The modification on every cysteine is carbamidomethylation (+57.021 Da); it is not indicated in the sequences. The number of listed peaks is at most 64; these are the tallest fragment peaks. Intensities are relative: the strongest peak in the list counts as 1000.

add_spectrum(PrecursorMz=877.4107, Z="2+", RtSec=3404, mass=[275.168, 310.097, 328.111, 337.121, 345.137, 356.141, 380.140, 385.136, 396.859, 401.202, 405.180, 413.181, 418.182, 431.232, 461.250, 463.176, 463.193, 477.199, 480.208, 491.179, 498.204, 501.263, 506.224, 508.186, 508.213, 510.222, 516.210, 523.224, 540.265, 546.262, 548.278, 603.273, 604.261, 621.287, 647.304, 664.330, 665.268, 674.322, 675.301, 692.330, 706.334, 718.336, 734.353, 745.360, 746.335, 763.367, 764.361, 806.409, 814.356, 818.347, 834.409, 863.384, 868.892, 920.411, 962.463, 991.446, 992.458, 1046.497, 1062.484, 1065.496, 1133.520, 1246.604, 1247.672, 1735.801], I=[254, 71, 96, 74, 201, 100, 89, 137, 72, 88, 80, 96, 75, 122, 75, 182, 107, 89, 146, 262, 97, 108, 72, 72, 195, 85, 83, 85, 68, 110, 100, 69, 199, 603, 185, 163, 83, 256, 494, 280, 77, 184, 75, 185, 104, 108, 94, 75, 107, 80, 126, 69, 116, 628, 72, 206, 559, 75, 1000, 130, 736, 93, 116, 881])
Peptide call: QTDYLAAAGADESWGAK
Match probability: 99%
Calculated monoisotopic mass: 1752.7955 Da | Error: +6.5 ppm | Explained intensity: 60% | Backbone bonds with an ion: 11 of 16 | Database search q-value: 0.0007 | Taxon: Flavobacterium johnsoniae | Peptide ends: one end was not made by the enzyme | Order not fixed by the main ion series: Q1-D3, D11-E12, G15-K17
Identified fragments:
| m/z | ion |
|---|---|
| 275.168 | y3 |
| 328.111 | b3-NH3 |
| 345.137 | b3 |
| 461.250 | y4 |
| 480.208 | a4 |
| 491.179 | b4-NH3 |
| 508.213 | b4 |
| 523.224 | y11-NH3++ |
| 548.278 | y5 |
| 603.273 | b5-H2O |
| 604.261 | b5-NH3 |
| 621.287 | b5 |
| 664.330 | a6 |
| 674.322 | b6-H2O |
| 675.301 | b6-NH3 |
| 692.330 | b6 |
| 745.360 | b7-H2O |
| 746.335 | b7-NH3 |
| 763.367 | b7 |
| 806.409 | a8 |
| 834.409 | b8 |
| 863.384 | y8 |
| 868.892 | prec-NH3++ |
| 920.411 | y9 |
| 962.463 | b10 |
| 991.446 | y10 |
| 1062.484 | y11 |
| 1133.520 | y12 |
| 1246.604 | y13 |

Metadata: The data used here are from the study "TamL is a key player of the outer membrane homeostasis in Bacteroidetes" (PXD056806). Taxon: Flavobacterium johnsoniae. The digestion used trypsin. Measured on timsTOF Pro.